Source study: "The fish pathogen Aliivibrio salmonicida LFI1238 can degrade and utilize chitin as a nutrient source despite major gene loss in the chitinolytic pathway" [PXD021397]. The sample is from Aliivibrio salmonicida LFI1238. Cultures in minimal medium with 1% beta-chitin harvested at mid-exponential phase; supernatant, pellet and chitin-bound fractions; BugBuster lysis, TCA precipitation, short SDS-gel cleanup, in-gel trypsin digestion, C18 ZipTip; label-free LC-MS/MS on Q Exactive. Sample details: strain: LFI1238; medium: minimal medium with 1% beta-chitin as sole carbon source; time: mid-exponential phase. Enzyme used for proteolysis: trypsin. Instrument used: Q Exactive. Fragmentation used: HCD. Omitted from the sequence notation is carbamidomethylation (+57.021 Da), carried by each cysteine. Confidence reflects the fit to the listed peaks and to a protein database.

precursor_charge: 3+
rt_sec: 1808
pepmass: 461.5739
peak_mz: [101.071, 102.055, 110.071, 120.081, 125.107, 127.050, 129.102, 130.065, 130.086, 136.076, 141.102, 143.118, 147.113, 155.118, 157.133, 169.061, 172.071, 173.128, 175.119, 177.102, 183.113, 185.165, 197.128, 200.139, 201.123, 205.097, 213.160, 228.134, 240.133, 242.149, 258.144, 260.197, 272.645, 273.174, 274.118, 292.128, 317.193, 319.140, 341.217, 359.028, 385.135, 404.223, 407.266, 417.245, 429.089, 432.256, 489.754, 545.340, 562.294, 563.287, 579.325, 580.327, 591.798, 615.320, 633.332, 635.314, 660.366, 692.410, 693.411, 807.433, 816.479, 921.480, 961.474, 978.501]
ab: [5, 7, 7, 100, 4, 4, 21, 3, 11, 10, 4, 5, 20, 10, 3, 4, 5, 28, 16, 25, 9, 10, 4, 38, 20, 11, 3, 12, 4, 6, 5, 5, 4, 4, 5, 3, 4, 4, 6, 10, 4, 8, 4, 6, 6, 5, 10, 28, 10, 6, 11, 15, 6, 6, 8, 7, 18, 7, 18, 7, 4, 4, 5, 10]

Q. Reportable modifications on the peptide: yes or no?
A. No modifications to list.

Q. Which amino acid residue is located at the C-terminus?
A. Lysine, written K.

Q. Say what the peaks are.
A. {"147.113": "y1", "432.256": "y3", "545.340": "y4", "273.174": "y4 2+", "660.366": "y5", "807.433": "y6", "404.223": "y6 2+", "921.480": "y7", "978.501": "y8", "489.754": "y8 2+", "563.287": "y9 2+", "591.798": "y10 2+", "635.314": "y11 2+", "201.123": "b2", "258.144": "b3", "129.102": "y1-H2O", "130.086": "y1-NH3", "961.474": "y8-NH3", "183.113": "b2-H2O", "240.133": "b3-H2O", "173.128": "a2", "172.071": "internal GN", "177.102": "internal GF-CO", "205.097": "internal GF", "274.118": "internal SGF-H2O", "292.128": "internal SGF", "319.140": "internal FGN", "102.055": "immonium E", "120.081": "immonium F"}

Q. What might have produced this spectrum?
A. LSGFGNFDLREK
Probability: 99%
Could also be: none